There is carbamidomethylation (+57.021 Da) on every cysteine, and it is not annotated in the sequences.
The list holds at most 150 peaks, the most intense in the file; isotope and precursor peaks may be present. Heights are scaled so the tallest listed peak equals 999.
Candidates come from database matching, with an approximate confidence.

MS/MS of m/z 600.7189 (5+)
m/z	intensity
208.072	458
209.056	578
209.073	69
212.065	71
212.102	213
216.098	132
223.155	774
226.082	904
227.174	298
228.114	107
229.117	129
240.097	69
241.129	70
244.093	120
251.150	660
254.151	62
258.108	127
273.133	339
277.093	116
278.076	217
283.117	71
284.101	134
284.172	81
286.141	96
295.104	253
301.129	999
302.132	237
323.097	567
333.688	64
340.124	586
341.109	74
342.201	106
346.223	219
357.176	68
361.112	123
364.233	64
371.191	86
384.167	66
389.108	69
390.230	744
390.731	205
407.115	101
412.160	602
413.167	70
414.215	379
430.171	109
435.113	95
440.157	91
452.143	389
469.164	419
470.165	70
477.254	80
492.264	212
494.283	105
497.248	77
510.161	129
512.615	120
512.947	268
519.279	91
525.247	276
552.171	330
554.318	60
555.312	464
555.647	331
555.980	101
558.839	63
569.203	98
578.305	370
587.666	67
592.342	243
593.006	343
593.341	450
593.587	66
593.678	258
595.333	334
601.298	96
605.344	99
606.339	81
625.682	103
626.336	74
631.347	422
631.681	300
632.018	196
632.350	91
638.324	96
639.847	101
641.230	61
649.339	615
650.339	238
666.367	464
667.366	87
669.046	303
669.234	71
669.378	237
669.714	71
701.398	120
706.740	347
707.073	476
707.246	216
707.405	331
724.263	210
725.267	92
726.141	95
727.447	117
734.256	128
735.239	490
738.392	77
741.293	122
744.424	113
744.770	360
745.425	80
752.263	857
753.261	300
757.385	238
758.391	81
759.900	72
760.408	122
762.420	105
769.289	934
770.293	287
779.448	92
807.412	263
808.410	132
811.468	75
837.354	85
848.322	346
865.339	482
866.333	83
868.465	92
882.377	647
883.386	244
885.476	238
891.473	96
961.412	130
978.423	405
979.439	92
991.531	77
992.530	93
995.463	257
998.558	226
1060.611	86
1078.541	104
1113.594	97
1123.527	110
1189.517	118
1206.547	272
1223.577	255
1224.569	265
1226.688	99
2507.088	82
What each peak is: 494.283 (y3); 595.333 (y4); 666.367 (y5); 333.688 (y5++); 779.448 (y6); 390.230 (y6++); 639.847 (y10++); 512.615 (y12+++); 555.312 (y13+++); 593.006 (y14+++); 631.347 (y15+++); 669.046 (y16+++); 706.740 (y17+++); 744.424 (y18+++); 226.082 (b2); 340.124 (b3); 469.164 (b4); 769.289 (b6); 882.377 (b7); 995.463 (b8); 1223.577 (b10); 477.254 (y3-NH3); 578.305 (y4-NH3); 649.339 (y5-NH3); 762.420 (y6-NH3); 891.473 (y7-NH3); 759.900 (y12-NH3++); 208.072 (b2-H2O); 209.056 (b2-NH3); 323.097 (b3-NH3); 452.143 (b4-NH3); 752.263 (b6-NH3); 865.339 (b7-NH3); 978.423 (b8-NH3); 1206.547 (b10-NH3); 741.293 (a6); 216.098 (internal-NE-CO); 223.155 (internal-HI-CO); 227.174 (internal-IL); 229.117 (internal-LD); 240.097 (internal-EQ-H2O); 244.093 (internal-NE); 251.150 (internal-HI); 258.108 (internal-EQ); 273.133 (internal-YH-CO); 301.129 (internal-YH); 342.201 (internal-LLD); 364.233 (internal-HIL); 371.191 (internal-LEQ); 412.160 (internal-EYH-H2O); 414.215 (internal-YHI); 430.171 (internal-EYH); 209.073 (b2-H2O isotope); 302.132 (internal-YH isotope); 390.731 (y6++ isotope); 413.167 (internal-EYH-H2O isotope); 470.165 (b4 isotope); 555.647 (y13+++ isotope); 555.980 (y13+++ 2nd isotope); 593.341 (y14+++ isotope); 593.678 (y14+++ 2nd isotope); 631.681 (y15+++ isotope); 632.018 (y15+++ 2nd isotope); 632.350 (y15+++ 3rd isotope); 650.339 (y5-NH3 isotope); 667.366 (y5 isotope); 669.378 (y16+++ isotope); 669.714 (y16+++ 2nd isotope); 707.073 (y17+++ isotope); 707.405 (y17+++ 2nd isotope); 753.261 (b6-NH3 isotope); 760.408 (y12-NH3++ isotope); 770.293 (b6 isotope); 883.386 (b7 isotope)
Best hit: (-17.03)-QNNEYHILLDIKTRLEQEIATYRR (prob. 99%)
Modified residues: cyclisation to pyroglutamate on the N-terminus
Formula: C132H211N39O41
Calculated mass: 2998.5625 Da
Share of listed intensity explained: 69%
Cleavages seen: 15 of 23
From protein: Keratin, type I cytoskeletal 20 (KRT20, P35900)
Protein's organism: Homo sapiens
Precursor neutral mass: 2998.558 Da
Residues the ladder does not order: Q1-N2, Y5-H6, T13-R14, L15-E18, Y22-R24

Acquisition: Organism: Homo sapiens. The sample: material: colon mucosa biopsy; clinical group: rheumatoid arthritis, gastrointestinal healthy; method: label-free LC-MS/MS, Q Exactive Plus, positive DDA. Digested with trypsin. MS2 fragmentation method: HCD.